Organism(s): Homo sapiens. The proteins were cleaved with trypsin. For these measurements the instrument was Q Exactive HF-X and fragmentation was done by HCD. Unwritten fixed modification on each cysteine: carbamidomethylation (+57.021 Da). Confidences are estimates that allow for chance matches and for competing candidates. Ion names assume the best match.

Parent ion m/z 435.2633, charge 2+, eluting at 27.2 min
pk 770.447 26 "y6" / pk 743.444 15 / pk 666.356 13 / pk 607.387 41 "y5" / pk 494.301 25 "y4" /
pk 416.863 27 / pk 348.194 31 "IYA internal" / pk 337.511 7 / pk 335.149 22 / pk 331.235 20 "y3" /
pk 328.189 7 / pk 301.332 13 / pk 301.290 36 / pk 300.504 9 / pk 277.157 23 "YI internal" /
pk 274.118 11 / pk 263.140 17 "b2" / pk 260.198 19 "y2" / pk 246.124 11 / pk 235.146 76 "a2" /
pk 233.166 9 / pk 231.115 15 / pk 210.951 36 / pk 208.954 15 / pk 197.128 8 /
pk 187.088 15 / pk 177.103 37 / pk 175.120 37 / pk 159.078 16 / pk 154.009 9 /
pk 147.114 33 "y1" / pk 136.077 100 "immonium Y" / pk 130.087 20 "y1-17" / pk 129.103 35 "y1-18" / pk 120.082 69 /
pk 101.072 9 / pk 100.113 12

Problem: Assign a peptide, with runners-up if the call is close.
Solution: VYIYALK 99%

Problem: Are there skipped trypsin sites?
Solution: No, none.

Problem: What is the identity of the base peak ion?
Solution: The signal at m/z 136.077 is annotated immonium Y: the immonium ion of tyrosine.